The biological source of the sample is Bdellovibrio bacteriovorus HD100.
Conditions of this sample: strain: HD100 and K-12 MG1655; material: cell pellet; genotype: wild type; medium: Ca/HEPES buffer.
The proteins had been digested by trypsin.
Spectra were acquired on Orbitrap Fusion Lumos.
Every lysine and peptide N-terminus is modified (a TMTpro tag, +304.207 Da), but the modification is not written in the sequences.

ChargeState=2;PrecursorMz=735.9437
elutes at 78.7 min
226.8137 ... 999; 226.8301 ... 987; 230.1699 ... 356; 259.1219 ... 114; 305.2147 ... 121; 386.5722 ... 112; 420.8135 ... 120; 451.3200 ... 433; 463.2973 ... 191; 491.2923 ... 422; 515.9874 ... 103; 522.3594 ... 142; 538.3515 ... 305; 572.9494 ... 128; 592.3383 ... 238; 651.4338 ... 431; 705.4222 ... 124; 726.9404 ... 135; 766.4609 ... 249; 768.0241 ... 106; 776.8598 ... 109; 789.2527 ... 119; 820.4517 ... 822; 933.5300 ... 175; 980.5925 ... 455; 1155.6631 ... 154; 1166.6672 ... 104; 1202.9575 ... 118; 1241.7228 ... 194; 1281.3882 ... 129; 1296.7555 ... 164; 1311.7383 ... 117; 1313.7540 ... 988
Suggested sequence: WTLDLSK (almost certain)
Modifications: only the fixed ones; Precursor error: -0.7 ppm; Matched intensity: 43%; Bond coverage: 6 of 6; Protein match: Lipoprotein (Bd0813, Q6MPN5); Location: 265-271; Order not shown by the fragments: none
Explained peaks: 305.2147 = intact tag | 451.3200 = y1 | 463.2973 = a1 | 491.2923 = b1 | 538.3515 = y2 | 592.3383 = b2 | 651.4338 = y3 | 705.4222 = b3 | 726.9404 = parent-H2O²⁺ | 766.4609 = y4 | 820.4517 = b4 | 933.5300 = b5 | 980.5925 = y6